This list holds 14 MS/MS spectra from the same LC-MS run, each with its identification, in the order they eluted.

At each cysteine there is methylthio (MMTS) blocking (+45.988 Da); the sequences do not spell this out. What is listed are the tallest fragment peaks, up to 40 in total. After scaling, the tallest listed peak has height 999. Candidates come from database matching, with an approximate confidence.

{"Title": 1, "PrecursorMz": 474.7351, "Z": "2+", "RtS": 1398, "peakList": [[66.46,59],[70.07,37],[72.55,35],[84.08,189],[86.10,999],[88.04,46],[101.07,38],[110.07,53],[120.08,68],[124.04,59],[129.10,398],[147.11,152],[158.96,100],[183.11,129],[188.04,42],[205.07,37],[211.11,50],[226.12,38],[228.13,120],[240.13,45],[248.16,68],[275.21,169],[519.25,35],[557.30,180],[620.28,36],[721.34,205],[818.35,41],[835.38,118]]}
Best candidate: LNTDQETK
ID confidence: 0.99
Could also be: none in contention
Modifications: none
Formula: C38H65N11O17
Mass error: -0.4 ppm
Bonds covered: 5 of 7
Interpreted peaks: 86.10 is L/I immonium | 129.10 is y1-H2O | 721.34 is y6 | 84.08 is K-NH3 immonium | 147.11 is y1 | 228.13 is b2 | 835.38 is y7 | 248.16 is y2 | 211.11 is b2-NH3 | 88.04 is D immonium | 818.35 is y7-NH3 | 101.07 is Q immonium | 620.28 is y5

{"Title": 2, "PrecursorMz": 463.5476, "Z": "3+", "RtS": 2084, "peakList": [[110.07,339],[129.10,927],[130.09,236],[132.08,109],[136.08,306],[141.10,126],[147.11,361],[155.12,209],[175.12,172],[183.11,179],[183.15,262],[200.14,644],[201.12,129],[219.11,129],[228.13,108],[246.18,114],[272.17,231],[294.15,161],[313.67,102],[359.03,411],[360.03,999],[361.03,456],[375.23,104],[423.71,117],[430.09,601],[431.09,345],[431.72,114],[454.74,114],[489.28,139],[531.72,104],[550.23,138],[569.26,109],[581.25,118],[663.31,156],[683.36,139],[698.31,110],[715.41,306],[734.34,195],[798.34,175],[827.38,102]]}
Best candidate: NQNADYGHNISR
ID confidence: 0.90
Could also be: none in contention
Modifications: none
Formula: C56H85N21O21
Mass error: -1.4 ppm
Bonds covered: 6 of 11
Interpreted peaks: 110.07 is H immonium | 136.08 is Y immonium | 175.12 is y1 | 489.28 is y4 | 683.36 is y6 | 423.71 is y7(2+) | 375.23 is y3 | 313.67 is y5(2+)

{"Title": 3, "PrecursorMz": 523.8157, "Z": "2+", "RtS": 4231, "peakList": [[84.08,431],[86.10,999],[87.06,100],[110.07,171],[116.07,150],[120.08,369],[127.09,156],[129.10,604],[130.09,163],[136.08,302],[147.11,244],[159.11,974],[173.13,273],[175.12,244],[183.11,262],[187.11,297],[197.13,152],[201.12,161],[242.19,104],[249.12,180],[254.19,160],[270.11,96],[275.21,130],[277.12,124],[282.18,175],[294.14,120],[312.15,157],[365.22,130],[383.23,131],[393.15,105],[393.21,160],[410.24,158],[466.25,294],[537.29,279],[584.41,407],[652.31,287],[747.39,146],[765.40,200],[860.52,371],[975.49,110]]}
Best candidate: SVFEPVIKK
ID confidence: 0.99
Could also be: none in contention
Modifications: none
Formula: C50H83N11O13
Mass error: -0.3 ppm
Bonds covered: 4 of 8
Interpreted peaks: 86.10 is L/I immonium | 159.11 is a2 | 129.10 is y1-H2O | 84.08 is K-NH3 immonium | 584.41 is y5 | 860.52 is y7 | 120.08 is F immonium | 187.11 is b2 | 147.11 is y1 | 130.09 is y1-NH3 | 275.21 is y2

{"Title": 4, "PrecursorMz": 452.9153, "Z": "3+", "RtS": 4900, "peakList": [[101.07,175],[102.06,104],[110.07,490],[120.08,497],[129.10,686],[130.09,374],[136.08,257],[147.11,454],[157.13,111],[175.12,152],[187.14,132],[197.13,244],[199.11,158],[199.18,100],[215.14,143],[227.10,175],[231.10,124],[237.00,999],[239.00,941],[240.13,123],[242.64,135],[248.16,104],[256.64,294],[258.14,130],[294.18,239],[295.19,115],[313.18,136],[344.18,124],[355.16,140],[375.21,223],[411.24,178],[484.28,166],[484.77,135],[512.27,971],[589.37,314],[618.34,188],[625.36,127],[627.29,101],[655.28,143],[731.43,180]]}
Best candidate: IPEQYHPVVFK
ID confidence: 0.90
Could also be: none in contention
Modifications: none
Formula: C66H97N15O16
Mass error: +0.2 ppm
Bonds covered: 4 of 10
Interpreted peaks: 129.10 is y1-H2O | 120.08 is F immonium | 110.07 is H immonium | 147.11 is y1 | 130.09 is y1-NH3 | 589.37 is y5 | 136.08 is Y immonium | 197.13 is y3(2+) | 294.18 is y2 | 101.07 is Q immonium | 655.28 is int(PEQYH) | 355.16 is int(PEQ) | 295.19 is y5(2+) | 102.06 is E immonium

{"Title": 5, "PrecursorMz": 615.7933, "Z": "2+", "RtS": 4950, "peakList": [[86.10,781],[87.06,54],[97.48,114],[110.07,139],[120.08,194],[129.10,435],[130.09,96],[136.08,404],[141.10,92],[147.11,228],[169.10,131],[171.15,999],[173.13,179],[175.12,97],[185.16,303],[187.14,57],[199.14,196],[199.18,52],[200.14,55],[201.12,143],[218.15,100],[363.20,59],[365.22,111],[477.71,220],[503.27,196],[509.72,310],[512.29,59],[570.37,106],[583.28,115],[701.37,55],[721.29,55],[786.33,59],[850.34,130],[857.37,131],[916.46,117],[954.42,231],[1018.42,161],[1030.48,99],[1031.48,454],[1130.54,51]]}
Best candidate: LVPAECHLM[Oxidation]R
ID confidence: 0.90
Could also be: none in contention
Modifications: oxidation on M9
Formula: C51H87N15O14S3
Mass error: +0.1 ppm
Bonds covered: 4 of 9
Interpreted peaks: 86.10 is L/I immonium | 509.72 is y8(2+) | 185.16 is a2 | 954.42 is y8-CH4SO | 1018.42 is y8 | 110.07 is H immonium | 857.37 is y7-CH4SO | 850.34 is y6 | 175.12 is y1 | 721.29 is y5

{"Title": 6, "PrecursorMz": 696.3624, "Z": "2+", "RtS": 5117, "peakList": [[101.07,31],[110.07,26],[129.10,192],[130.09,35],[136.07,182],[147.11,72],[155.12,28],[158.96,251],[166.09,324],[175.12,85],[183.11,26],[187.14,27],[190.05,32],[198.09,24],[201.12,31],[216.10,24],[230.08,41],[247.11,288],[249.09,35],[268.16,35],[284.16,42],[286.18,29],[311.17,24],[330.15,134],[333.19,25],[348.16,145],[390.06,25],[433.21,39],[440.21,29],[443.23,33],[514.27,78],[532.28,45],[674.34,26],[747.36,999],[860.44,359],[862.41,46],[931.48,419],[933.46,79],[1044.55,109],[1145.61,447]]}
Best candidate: VM[Oxidation]TLALPTSESAR
ID confidence: 0.99
Could also be: none in contention
Modifications: oxidation on M2
Formula: C58H102N16O21S
Mass error: -1.7 ppm
Bonds covered: 7 of 12
Interpreted peaks: 747.36 is y7 | 1145.61 is y11 | 931.48 is y9 | 860.44 is y8 | 247.11 is b2 | 348.16 is b3 | 330.15 is b3-H2O | 1044.55 is y10 | 175.12 is y1 | 514.27 is b5-H2O | 532.28 is b5 | 284.16 is b3-CH4SO | 433.21 is int(M[Oxidation]TLA) | 249.09 is int(M[Oxidation]T) | 268.16 is int(TLA-H2O) | 443.23 is b4-H2O | 286.18 is int(TLA) | 183.11 is b2-CH4SO | 333.19 is y3

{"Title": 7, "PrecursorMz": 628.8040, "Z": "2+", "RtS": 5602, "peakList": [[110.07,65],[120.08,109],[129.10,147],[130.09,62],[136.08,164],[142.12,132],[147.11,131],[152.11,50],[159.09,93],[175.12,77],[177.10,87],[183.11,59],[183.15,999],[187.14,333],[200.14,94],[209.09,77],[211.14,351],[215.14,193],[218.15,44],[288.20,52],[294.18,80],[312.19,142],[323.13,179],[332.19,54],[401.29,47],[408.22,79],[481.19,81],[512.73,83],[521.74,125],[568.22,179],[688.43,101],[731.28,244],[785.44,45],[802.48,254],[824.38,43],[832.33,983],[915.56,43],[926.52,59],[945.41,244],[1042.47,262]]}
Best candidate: LTPITYSCNAK
ID confidence: 0.99
Could also be: none in contention
Modifications: only the fixed ones
Formula: C54H89N13O17S2
Mass error: -0.5 ppm
Bonds covered: 9 of 10
Interpreted peaks: 183.15 is int(PI-CO) | 832.33 is y7 | 211.14 is int(PI) | 187.14 is a2 | 1042.47 is y9 | 731.28 is y6 | 945.41 is y8 | 215.14 is b2 | 568.22 is y5 | 136.08 is Y immonium | 129.10 is y1-H2O | 312.19 is b3 | 147.11 is y1 | 521.74 is y9(2+) | 200.14 is y2-H2O | 512.73 is y9-H2O(2+) | 481.19 is y4 | 294.18 is b3-H2O | 130.09 is y1-NH3 | 332.19 is y3 | 218.15 is y2

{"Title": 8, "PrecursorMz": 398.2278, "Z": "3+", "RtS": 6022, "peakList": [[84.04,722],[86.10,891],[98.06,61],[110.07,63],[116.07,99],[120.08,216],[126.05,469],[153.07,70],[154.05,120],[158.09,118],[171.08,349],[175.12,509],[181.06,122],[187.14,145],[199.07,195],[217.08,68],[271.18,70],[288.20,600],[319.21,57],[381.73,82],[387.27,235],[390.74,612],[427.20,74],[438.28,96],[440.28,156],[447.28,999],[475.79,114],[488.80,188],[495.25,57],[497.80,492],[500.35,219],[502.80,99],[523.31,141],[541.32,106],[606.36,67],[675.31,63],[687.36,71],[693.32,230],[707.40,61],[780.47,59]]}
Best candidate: TDPVLHIELR
ID confidence: 0.99
Could also be: none in contention
Modifications: none
Formula: C53H89N15O16
Mass error: +0.3 ppm
Bonds covered: 4 of 9
Interpreted peaks: 86.10 is L/I immonium | 84.04 is E-H2O immonium | 390.74 is y6(2+) | 288.20 is y2 | 175.12 is y1 | 199.07 is b2-H2O | 488.80 is y8(2+) | 158.09 is y1-NH3 | 381.73 is y6-H2O(2+) | 271.18 is y2-NH3 | 217.08 is b2 | 110.07 is H immonium | 780.47 is y6

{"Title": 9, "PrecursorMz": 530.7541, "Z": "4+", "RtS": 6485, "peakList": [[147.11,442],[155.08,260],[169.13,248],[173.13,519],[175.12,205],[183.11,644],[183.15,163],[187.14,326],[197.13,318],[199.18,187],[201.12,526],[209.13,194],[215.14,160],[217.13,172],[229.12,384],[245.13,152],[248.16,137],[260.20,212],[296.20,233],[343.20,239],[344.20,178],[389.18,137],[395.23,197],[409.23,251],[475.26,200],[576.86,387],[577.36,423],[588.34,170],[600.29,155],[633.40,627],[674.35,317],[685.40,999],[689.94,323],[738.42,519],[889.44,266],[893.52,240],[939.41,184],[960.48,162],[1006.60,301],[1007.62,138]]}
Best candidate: GPSSDSM[Oxidation]HLGHM[Oxidation]IPFVFTK
ID confidence: 0.90
Could also be: none in contention
Modifications: oxidation on M7 and oxidation on M12
Formula: C94H142N24O28S2
Mass error: +0.3 ppm
Bonds covered: 5 of 18
Interpreted peaks: 738.42 is y6 | 147.11 is y1 | 155.08 is b2 | 395.23 is y3 | 248.16 is y2

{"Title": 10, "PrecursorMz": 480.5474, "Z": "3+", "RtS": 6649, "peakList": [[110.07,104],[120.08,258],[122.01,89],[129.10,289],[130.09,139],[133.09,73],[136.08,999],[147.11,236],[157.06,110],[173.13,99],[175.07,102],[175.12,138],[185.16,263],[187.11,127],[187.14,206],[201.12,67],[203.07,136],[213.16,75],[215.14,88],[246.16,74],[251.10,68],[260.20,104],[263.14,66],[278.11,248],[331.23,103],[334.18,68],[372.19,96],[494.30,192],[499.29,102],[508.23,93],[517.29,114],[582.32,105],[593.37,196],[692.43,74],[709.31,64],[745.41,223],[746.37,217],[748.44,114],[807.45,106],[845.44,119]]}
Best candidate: KGEGPLCSNCLAR
ID confidence: 0.90
Could also be: none in contention
Modifications: only the fixed ones
Formula: C56H98N18O18S4
Mass error: +1.0 ppm
Bonds covered: 6 of 12
Interpreted peaks: 175.12 is y1 | 582.32 is b6 | 372.19 is b4 | 508.23 is y4 | 246.16 is y2 | 709.31 is y6

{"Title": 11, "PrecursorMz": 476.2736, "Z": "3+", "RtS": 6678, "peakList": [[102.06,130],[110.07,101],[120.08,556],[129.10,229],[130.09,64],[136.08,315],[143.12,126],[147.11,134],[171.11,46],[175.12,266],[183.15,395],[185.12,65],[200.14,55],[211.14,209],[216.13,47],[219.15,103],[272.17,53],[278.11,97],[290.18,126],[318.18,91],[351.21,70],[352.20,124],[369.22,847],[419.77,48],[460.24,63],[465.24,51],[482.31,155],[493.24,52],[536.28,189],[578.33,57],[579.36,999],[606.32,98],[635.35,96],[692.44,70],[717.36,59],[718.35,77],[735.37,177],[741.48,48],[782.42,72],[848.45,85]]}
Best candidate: SKYNIELPLPPR
ID confidence: 0.99
Could also be: none in contention
Modifications: none
Formula: C66H107N17O18
Mass error: +0.7 ppm
Bonds covered: 9 of 11
Interpreted peaks: 579.36 is y5 | 369.22 is y3 | 183.15 is int(LP-CO) | 136.08 is Y immonium | 175.12 is y1 | 211.14 is int(LP) | 735.37 is b6 | 482.31 is y4 | 102.06 is E immonium | 290.18 is y5(2+) | 352.20 is y3-NH3 | 606.32 is b5 | 278.11 is int(YN) | 848.45 is b7 | 351.21 is y3-H2O | 692.44 is y6 | 185.12 is y3(2+) | 717.36 is b6-H2O | 578.33 is b10(2+) | 272.17 is y2 | 493.24 is b4 | 465.24 is a4 | 216.13 is b2

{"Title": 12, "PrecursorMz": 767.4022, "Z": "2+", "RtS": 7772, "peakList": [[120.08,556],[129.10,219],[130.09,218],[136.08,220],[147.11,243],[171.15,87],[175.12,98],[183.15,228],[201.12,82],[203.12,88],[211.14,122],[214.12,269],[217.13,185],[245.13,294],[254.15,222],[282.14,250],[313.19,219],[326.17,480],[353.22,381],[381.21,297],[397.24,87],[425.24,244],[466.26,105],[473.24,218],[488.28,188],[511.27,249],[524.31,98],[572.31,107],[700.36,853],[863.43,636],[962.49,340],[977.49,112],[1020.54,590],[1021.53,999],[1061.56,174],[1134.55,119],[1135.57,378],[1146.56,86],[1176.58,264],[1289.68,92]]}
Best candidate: FPLDVVYPDNNLK
ID confidence: 0.99
Could also be: none in contention
Modifications: none
Formula: C72H108N16O21
Mass error: +1.5 ppm
Bonds covered: 8 of 12
Interpreted peaks: 700.36 is y6 | 863.43 is y7 | 120.08 is F immonium | 326.17 is int(PLD) | 962.49 is y8 | 245.13 is b2 | 1176.58 is y10 | 425.24 is int(PLDV) | 147.11 is y1 | 183.15 is int(PL-CO) | 136.08 is Y immonium | 129.10 is y1-H2O | 130.09 is y1-NH3 | 473.24 is b4 | 488.28 is y4 | 217.13 is a2 | 1061.56 is y9 | 211.14 is int(PL) | 572.31 is b5 | 524.31 is int(PLDVV) | 1289.68 is y11

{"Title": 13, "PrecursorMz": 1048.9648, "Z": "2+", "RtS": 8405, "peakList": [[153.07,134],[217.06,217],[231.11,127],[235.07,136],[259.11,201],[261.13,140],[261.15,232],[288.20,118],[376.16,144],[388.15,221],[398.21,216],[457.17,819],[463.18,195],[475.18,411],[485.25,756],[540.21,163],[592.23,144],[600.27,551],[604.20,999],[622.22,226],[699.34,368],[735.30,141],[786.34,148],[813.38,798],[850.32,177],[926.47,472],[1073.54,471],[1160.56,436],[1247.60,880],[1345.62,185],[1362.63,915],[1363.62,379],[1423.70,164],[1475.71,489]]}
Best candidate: [Gln->pyro-Glu]-QFESM[Oxidation]LDSSFLNVDSHNK
ID confidence: 0.99
Could also be: none in contention
Modifications: cyclisation to pyroglutamate on the N-terminus and oxidation on M5
Formula: C90H133N23O33S
Mass error: -0.3 ppm
Bonds covered: 15 of 17
Interpreted peaks: 604.20 is b5-H2O | 1362.63 is y12 | 1247.60 is y11 | 457.17 is b4-H2O | 813.38 is y7 | 485.25 is y4 | 600.27 is y5 | 1475.71 is y13 | 926.47 is y8 | 1073.54 is y9 | 1160.56 is y10 | 475.18 is b4 | 699.34 is y6 | 261.15 is y2 | 622.22 is b5 | 388.15 is b3 | 217.06 is int(SM[Oxidation]-H2O) | 398.21 is y3 | 259.11 is b2 | 463.18 is int(SM[Oxidation]LD) | 1345.62 is y12-NH3 | 850.32 is b7 | 735.30 is b6 | 261.13 is int(M[Oxidation]L) | 235.07 is int(SM[Oxidation]) | 231.11 is a2

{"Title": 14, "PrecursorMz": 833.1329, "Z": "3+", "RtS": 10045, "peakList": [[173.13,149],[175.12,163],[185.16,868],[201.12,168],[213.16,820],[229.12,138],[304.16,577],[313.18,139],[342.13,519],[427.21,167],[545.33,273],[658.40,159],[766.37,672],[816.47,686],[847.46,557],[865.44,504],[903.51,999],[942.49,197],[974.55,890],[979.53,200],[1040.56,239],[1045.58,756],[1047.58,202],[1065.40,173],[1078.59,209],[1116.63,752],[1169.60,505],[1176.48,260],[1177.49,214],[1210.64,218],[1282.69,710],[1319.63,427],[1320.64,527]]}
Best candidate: VLEPSRPFWGLVAAASGTLGEVIK
ID confidence: 0.90
Could also be: none in contention
Modifications: none
Formula: C116H185N29O32
Mass error: +1.1 ppm
Bonds covered: 11 of 23
Interpreted peaks: 903.51 is y9 | 974.55 is y10 | 185.16 is a2 | 213.16 is b2 | 1045.58 is y11 | 1116.63 is y12 | 1282.69 is b11 | 816.47 is y8 | 1169.60 is b10 | 545.33 is y5 | 1078.59 is y21(2+) | 201.12 is int(EV-CO) | 427.21 is int(LEPS) | 658.40 is y6 | 313.18 is int(VAAA) | 229.12 is int(EV)

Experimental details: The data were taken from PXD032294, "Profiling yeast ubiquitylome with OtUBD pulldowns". The specimen is from Saccharomyces cerevisiae. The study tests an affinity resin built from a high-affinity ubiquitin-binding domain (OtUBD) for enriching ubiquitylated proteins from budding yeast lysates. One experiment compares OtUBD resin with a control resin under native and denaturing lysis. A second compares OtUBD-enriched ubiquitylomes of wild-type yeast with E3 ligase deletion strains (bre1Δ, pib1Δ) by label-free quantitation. Conditions of this sample: material: whole cell lysate, affinity pulldown eluate; medium: YPD; time: mid-exponential phase. The protease used was trypsin. Data acquired on Q Exactive.